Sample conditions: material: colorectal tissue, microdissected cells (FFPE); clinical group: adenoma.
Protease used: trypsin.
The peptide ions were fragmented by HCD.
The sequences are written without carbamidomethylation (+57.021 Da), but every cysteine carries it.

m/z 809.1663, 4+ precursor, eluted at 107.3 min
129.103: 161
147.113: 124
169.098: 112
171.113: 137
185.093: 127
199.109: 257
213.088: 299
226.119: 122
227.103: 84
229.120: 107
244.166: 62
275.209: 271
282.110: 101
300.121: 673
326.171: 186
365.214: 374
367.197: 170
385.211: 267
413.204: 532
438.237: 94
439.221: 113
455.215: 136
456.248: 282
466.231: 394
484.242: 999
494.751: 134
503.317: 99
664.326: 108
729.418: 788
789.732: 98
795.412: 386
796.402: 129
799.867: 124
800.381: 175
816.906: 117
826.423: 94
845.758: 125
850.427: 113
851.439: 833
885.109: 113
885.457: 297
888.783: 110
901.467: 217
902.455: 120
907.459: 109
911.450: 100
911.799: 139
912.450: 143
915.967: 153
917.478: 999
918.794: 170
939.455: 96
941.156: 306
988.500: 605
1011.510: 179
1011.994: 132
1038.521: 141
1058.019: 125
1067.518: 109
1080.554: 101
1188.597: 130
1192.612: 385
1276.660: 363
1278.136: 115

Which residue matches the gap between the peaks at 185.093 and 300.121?
Difference 115.028, in line with aspartate (D) (residue mass 115.027).

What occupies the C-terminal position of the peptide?
Lysine (K).

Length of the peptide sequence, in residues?
The peptide has 31 residues.

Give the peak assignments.
129.103 y1-H2O, 147.113 y1, 169.098 int AP, 171.113 int PT-CO, 185.093 b2, 199.109 int PT, 213.088 int PD, 226.119 int PQ, 227.103 int PE, 229.120 int DL, 275.209 y2, 282.110 b3-H2O, 300.121 b3, 326.171 int PDL, 365.214 y6^2, 367.197 int APTP, 385.211 a4, 413.204 b4, 455.215 int DPEI, 456.248 a5, 466.231 b5-H2O, 484.242 b5, 494.751 y9^2, 503.317 y4, 664.326 b7-H2O, 729.418 y6, 795.412 y22^3, 826.423 y7-H2O, 850.427 b9, 851.439 y24^3, 885.109 y25^3, 901.467 y8, 907.459 b18-NH3^2, 915.967 b18^2, 917.478 y26^3, 941.156 y27^3, 988.500 y9, 1058.019 b21-H2O^2, 1192.612 y22^2, 1276.660 y24^2

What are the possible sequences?
SPDLAPTPAPQSTPRNTVSQSISGDPEIDKK
Certainty: very strong, 99%
Lower-ranked matches: none found

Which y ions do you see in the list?
y1, y2, y4, y6, y8, y9, y22, y24, y25, y26 and y27.

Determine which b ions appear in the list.
b2, b3, b4, b5, b9 and b18.